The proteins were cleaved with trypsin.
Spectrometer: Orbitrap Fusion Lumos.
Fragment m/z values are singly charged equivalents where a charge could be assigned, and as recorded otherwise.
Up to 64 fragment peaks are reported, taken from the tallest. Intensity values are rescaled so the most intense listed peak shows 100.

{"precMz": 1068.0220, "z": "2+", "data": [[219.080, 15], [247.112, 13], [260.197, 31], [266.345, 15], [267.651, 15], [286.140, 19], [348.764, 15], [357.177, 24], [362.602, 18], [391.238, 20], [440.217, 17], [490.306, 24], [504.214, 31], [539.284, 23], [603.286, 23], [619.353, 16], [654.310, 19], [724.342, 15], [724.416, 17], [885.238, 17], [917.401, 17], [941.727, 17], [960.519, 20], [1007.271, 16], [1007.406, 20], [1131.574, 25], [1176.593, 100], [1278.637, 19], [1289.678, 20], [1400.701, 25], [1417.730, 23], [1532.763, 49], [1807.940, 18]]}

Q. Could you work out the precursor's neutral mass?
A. Using (m/z − 1.00728) × 2, the mass is 2134.029 Da.

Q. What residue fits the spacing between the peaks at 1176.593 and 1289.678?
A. Delta = 113.085; match: leucine or isoleucine (L/I) (residue mass 113.084).

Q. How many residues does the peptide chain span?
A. The peptide has 19 residues.

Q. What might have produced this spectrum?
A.
1. GDLAM[Oxidation]VDQISENNLEVMLK, 99%

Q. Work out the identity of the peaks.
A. 1176.593 (y10), 1532.763 (y13), 504.214 (b5), 260.197 (y2), 1400.701 (y12-NH3), 490.306 (y4), 357.177 (b4), 1417.730 (y12), 539.284 (b6-CH4SO), 603.286 (b6), 960.519 (y8), 391.238 (y3), 1289.678 (y11), 286.140 (b3), 654.310 (b7-CH4SO), 440.217 (b5-CH4SO), 619.353 (y5), 219.080 (int AM[Oxidation]), 247.112 (int M[Oxidation]V)

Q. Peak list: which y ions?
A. y2, y3, y4, y5, y8, y10, y11, y12 and y13.